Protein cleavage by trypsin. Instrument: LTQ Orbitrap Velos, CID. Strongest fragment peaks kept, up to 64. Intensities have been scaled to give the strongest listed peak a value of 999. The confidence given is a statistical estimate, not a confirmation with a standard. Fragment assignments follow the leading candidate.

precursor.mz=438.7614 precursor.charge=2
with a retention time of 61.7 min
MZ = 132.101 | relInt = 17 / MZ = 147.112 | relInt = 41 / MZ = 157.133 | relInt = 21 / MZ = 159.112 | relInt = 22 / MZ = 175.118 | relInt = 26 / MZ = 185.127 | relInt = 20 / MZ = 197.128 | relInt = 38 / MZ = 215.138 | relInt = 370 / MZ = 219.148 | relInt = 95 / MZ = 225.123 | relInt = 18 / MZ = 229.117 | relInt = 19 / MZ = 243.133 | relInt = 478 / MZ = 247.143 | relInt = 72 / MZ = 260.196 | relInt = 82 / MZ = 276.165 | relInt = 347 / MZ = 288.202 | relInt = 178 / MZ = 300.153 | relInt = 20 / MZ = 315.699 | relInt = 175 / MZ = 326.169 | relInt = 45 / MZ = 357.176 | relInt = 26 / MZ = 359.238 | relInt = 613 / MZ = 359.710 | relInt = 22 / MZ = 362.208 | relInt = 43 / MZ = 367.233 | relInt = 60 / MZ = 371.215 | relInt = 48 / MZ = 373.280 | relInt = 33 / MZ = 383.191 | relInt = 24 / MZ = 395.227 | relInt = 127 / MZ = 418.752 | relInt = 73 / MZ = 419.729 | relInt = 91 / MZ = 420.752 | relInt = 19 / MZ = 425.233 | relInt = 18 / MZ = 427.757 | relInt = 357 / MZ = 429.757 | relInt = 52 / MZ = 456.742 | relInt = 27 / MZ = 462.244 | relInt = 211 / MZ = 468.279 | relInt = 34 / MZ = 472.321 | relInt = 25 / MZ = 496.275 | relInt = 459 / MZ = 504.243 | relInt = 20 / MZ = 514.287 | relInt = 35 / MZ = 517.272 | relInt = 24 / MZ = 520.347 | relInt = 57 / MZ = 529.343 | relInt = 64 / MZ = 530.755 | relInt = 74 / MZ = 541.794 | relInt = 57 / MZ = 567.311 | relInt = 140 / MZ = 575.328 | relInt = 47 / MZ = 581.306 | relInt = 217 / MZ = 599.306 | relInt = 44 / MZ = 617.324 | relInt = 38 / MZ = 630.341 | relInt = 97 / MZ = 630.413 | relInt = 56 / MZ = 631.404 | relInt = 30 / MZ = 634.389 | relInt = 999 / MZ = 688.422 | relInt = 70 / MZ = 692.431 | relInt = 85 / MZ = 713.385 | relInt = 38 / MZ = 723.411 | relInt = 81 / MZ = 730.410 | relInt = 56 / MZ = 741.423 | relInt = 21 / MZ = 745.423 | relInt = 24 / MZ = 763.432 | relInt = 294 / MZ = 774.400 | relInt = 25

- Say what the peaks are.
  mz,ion
634.389,y(5)
243.133,b(2)
215.138,a(2)
763.432,y(6)
260.196,y(2)
520.347,y(4)
730.410,b(6)
429.757,precursor-H2O(2+)
147.112,y(1)
713.385,b(6)-NH3
617.324,b(5)
373.280,y(3)
357.176,b(3)
745.423,y(6)-H2O
504.243,b(4)
225.123,b(2)-H2O

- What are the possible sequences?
  1) IENFILK (prob. 0.99)

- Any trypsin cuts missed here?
  None were missed.